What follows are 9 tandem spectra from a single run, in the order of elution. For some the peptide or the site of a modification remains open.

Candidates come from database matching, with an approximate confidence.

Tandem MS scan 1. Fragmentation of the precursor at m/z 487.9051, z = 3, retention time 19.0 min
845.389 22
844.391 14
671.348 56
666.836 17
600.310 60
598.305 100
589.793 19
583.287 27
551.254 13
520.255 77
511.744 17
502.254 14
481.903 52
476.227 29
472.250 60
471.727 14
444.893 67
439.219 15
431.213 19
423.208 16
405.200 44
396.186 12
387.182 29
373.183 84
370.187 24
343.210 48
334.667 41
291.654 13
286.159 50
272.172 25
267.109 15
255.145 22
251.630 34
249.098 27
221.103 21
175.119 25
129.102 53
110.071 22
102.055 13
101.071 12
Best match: EHRPPC(pam)AQEAPR (confidence 0.75)
Fragment assignments: {"175.119": "y1 +R", "272.172": "y2 +P", "343.210": "y3 +A", "472.250": "y4 +E", "600.310": "y5 +Q", "671.348": "y6 +A", "845.389": "y7 +C(pam)", "471.727": "y8++ +P", "598.305": "y10++ +RP", "666.836": "y11++ +H", "444.893": "y11+++", "267.109": "b2 +EH", "423.208": "b3 +R", "396.186": "b6++ +PPC(pam)", "255.145": "y2-NH3", "583.287": "y5-NH3", "291.654": "y5-H2O++", "511.744": "y9-NH3++", "589.793": "y10-NH3++", "249.098": "b2-H2O", "405.200": "b3-H2O", "502.254": "b4-H2O", "251.630": "b4-H2O++", "387.182": "b6-H2O++", "844.391": "b7-H2O", "551.254": "b9-H2O++", "102.055": "a1", "481.903": "precursor-H2O+++", "101.071": "immonium Q", "110.071": "immonium H"}

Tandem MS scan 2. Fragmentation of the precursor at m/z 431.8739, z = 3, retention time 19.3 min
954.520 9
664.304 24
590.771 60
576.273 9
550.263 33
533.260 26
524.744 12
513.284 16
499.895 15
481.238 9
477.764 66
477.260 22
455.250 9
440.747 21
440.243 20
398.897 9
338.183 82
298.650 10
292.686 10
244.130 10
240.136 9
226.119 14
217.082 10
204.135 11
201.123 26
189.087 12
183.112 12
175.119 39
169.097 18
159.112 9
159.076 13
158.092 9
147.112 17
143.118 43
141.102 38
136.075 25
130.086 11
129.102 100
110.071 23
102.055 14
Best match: unassigned

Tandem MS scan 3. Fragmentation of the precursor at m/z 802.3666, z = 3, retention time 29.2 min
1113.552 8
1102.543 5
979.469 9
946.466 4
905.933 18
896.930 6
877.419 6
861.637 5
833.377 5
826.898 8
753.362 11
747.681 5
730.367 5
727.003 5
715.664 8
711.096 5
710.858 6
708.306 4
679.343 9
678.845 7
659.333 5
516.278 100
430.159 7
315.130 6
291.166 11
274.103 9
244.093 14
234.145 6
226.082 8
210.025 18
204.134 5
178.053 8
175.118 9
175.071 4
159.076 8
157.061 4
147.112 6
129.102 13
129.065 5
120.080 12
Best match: SSSADFGTFSTSQSH(cam)QTASTVSK (confidence 0.35)
Fragment assignments: {"147.112": "y1 +K", "234.145": "y2 +S", "1102.543": "y10", "753.362": "y14++", "826.898": "y15++ +F", "877.419": "y16++ +T", "905.933": "y17++ +G", "979.469": "y18++ +F", "175.071": "b2 +SS", "129.102": "y1-H2O", "896.930": "y17-H2O++", "157.061": "b2-H2O", "244.093": "b3-H2O", "315.130": "b4-H2O", "430.159": "b5-H2O", "274.103": "internal-SAD", "120.080": "immonium F"}

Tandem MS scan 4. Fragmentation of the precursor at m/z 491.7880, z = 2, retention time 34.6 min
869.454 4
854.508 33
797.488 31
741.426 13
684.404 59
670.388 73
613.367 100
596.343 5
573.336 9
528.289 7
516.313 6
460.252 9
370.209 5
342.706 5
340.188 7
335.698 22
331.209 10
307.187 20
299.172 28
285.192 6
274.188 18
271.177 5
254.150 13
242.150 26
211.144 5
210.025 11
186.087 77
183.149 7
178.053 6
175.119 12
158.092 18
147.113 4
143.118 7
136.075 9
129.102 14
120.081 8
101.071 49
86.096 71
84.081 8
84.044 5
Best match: (cam)-AGLAPLEVR (confidence 0.85)
Taxon: Mus musculus
Fragment assignments: {"175.119": "y1 +R", "274.188": "y2 +V", "516.313": "y4 +LE", "613.367": "y5 +P", "307.187": "y5++", "684.404": "y6 +A", "342.706": "y6++", "797.488": "y7 +L", "854.508": "y8 +G", "186.087": "b2 +(cam)-AG", "299.172": "b3 +L", "370.209": "b4 +A", "596.343": "y5-NH3", "101.071": "a1", "158.092": "a2", "271.177": "a3", "183.149": "internal-PL-CO", "211.144": "internal-PL", "242.150": "internal-GLA", "340.188": "internal-PLE", "84.044": "immonium E-H2O", "86.096": "immonium L/I"}

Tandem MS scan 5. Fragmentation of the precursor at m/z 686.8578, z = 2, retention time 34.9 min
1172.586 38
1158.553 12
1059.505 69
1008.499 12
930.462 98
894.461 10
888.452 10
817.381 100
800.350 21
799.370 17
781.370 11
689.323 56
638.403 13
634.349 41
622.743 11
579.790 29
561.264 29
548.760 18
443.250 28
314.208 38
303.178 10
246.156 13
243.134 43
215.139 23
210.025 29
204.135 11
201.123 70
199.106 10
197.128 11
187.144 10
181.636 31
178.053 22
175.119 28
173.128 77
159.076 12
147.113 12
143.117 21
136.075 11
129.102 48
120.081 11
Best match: SLLEIQQEE(cam)AR (confidence 0.35) or SLLEIQQE(cam)EAR (confidence 0.35)
Fragment assignments for the leading candidate: {"175.119": "y1 +R", "246.156": "y2 +A", "561.264": "y4 +EE(cam)", "689.323": "y5 +Q", "817.381": "y6 +Q", "930.462": "y7 +I", "1059.505": "y8 +E", "1172.586": "y9 +L", "201.123": "b2 +SL", "314.208": "b3 +L", "443.250": "b4 +E", "799.370": "y6-H2O", "800.350": "y6-NH3", "173.128": "a2", "215.139": "internal-LE-CO", "243.134": "internal-LE"}

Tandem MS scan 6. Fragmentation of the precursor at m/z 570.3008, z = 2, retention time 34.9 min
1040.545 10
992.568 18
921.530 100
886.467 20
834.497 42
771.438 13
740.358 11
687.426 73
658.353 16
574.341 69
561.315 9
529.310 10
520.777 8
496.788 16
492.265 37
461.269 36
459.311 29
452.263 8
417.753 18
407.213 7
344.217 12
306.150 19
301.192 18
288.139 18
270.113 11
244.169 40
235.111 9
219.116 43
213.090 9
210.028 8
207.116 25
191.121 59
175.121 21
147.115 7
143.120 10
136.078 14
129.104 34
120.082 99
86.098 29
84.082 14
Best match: VGPDLELD(cam)PK (confidence 0.70)
Fragment assignments: {"147.115": "y1 +K", "244.169": "y2 +P", "529.310": "y4 +LD(cam)", "658.353": "y5 +E", "771.438": "y6 +L", "886.467": "y7 +D", "492.265": "y8++ +P", "1040.545": "y9 +G", "520.777": "y9++", "129.104": "a2", "270.113": "internal-GPD", "740.358": "internal-PDLELD(cam)", "84.082": "immonium K-NH3", "86.098": "immonium L/I"}

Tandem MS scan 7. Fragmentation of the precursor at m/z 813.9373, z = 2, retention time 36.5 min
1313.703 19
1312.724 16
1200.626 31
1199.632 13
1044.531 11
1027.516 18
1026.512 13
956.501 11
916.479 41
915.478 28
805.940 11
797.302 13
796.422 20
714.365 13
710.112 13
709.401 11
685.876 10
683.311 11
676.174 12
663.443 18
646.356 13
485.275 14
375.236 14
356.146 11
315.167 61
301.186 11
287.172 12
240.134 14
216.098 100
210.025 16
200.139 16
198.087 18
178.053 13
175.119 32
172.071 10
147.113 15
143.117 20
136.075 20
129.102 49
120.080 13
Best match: (cam)-TGVIGVQPEEVTAAAK (confidence 0.40)
Fragment assignments: {"147.113": "y1 +K", "915.478": "y9", "1199.632": "y12 +GVQ", "1312.724": "y13 +I", "216.098": "b2 +(cam)-TG", "315.167": "b3 +V", "485.275": "b5 +IG", "129.102": "y1-H2O", "200.139": "y2-H2O", "1026.512": "y10-NH3", "198.087": "b2-H2O", "287.172": "a3", "356.146": "internal-PEE"}

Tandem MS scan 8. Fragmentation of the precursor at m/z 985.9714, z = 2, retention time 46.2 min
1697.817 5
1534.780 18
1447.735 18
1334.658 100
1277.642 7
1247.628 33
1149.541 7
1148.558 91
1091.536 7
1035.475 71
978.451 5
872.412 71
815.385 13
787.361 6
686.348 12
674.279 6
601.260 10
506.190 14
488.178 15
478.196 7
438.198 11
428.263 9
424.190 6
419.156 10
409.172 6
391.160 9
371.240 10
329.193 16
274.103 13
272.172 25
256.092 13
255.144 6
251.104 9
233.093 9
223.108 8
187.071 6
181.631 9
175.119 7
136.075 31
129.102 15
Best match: EGSYSISVLYGEE(cam)EVPR (confidence 0.35) or EGSYSISVLYGEEE(cam)VPR (confidence 0.35)
Fragment assignments for the leading candidate: {"175.119": "y1 +R", "272.172": "y2 +P", "371.240": "y3 +V", "686.348": "y5 +E(cam)E", "815.385": "y6 +E", "872.412": "y7 +G", "1035.475": "y8 +Y", "1148.558": "y9 +L", "1247.628": "y10 +V", "1334.658": "y11 +S", "1447.735": "y12 +I", "1534.780": "y13 +S", "187.071": "b2 +EG", "274.103": "b3 +S", "255.144": "y2-NH3", "256.092": "b3-H2O", "419.156": "b4-H2O", "506.190": "b5-H2O", "223.108": "internal-SY-CO", "233.093": "internal-SY-H2O", "251.104": "internal-SY", "136.075": "immonium Y"}

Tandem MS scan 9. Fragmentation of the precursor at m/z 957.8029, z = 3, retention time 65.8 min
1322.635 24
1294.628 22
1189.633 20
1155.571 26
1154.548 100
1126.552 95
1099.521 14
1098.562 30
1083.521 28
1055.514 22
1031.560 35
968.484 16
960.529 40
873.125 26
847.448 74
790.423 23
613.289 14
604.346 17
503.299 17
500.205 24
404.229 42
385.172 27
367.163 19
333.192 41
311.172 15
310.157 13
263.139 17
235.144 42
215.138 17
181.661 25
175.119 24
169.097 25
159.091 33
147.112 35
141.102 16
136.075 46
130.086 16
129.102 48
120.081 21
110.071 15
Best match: YVLTGRYDSAPATDGS(fo)GTALGWTVAWK (confidence 0.35) or YVLTGRYDS(fo)APATDGSGTALGWTVAWK (confidence 0.30) or YVLTGRYDSAPAT(fo)DGSGTALGWTVAWK (confidence 0.20)
Taxon: Streptomyces avidinii
Fragment assignments for the leading candidate: {"147.112": "y1 +K", "333.192": "y2 +W", "404.229": "y3 +A", "503.299": "y4 +V", "604.346": "y5 +T", "790.423": "y6 +W", "847.448": "y7 +G", "960.529": "y8 +L", "1031.560": "y9 +A", "1189.633": "y11 +GT", "263.139": "b2 +YV", "968.484": "b8", "1055.514": "b9 +S", "1126.552": "b10 +A", "129.102": "y1-H2O", "130.086": "y1-NH3", "235.144": "a2", "1098.562": "a10", "141.102": "internal-AP-CO", "169.097": "internal-AP", "215.138": "internal-LT", "385.172": "internal-PATD", "136.075": "immonium Y", "159.091": "immonium W"}

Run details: This sample is of Mus musculus origin. Sample conditions: material: keratinocytes; genotype: Cre-inducible TurboID-MAP3K1 transgenic. Digestion protease: trypsin. Instrument: Orbitrap Eclipse (fragmentation by HCD).